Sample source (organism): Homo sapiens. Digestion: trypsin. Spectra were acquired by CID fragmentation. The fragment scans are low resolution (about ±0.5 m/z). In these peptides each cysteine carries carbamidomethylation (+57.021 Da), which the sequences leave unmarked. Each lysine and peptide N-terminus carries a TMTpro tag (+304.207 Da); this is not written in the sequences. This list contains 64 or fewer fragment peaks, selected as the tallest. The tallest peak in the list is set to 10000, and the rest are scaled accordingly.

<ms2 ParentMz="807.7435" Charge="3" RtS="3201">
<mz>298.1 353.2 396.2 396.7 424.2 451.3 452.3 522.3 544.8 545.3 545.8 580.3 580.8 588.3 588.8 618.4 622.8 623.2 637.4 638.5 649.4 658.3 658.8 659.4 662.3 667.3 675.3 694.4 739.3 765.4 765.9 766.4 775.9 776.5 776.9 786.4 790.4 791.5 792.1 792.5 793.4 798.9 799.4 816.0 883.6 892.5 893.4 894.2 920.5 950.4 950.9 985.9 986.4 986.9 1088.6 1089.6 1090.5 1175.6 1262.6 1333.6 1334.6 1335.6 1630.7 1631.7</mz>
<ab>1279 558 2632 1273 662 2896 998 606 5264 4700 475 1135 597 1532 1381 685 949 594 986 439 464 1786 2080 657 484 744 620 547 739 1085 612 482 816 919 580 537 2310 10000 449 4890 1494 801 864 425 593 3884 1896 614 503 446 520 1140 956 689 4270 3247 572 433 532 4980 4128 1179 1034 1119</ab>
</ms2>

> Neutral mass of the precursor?
2420.209 Da, i.e. (m/z − 1.00728) × 3.

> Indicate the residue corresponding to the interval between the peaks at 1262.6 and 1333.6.
Taking the difference yields 71.0, in agreement with alanine (A), residue mass 71.0.

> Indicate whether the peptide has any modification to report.
No modification to report.

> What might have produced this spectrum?
  ENGGTEPDASAPAEPGWK	0.99

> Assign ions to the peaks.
{"451.3": "y1", "637.4": "y2", "694.4": "y3", "791.5": "y4", "396.2": "y4^2", "920.5": "y5", "1088.6": "y7", "544.8": "y7^2", "765.4": "y12^2", "662.3": "b4", "892.5": "b6", "1175.6": "b9", "1262.6": "b10", "1333.6": "b11", "667.3": "b11^2", "1630.7": "b14", "816.0": "b14^2", "622.8": "b10-H2O^2", "658.3": "b11-H2O^2", "588.3": "b9^2 or b3-NH3", "452.3": "y1 isotope", "638.5": "y2 isotope", "893.4": "b6 isotope", "1089.6": "y7 isotope", "1334.6": "b11 isotope", "1631.7": "b14 isotope"}

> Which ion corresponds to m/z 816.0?
The peak at m/z 816.0 comes from b14^2, that is, the first 14 residues (ENGGTEPDASAPAE), charge 2+.

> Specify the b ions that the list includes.
b4, b6, b9, b10, b11 and b14.

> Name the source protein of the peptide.
Zinc finger C3HC-type protein 1 (ZC3HC1, Q86WB0), residues 442 to 459.